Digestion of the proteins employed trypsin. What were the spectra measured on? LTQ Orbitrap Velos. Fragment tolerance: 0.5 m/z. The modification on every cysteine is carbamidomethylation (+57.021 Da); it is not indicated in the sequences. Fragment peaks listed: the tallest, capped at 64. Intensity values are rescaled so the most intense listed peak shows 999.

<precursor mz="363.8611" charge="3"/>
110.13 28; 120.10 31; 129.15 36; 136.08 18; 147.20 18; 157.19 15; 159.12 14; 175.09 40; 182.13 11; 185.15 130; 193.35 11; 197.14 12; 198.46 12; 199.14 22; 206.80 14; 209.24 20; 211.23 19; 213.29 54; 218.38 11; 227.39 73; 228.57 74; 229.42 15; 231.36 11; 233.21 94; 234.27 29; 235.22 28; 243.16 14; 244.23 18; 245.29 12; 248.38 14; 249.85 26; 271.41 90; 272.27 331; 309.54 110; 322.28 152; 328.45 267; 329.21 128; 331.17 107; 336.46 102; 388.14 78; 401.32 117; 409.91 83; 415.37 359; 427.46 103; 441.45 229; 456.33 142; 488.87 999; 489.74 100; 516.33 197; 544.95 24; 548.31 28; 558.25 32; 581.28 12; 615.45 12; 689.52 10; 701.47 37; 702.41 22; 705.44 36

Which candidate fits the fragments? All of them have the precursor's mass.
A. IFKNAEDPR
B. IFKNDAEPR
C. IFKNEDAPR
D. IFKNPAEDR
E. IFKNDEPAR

B

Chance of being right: 0.99
Peak annotations: 120.10 = immonium F, 175.09 = y1, 233.21 = a2, 272.27 = y2, 336.46 = b6-18^2+, 401.32 = y3, 409.91 = b7^2+, 415.37 = y7^2+, 488.87 = y8^2+, 701.47 = y6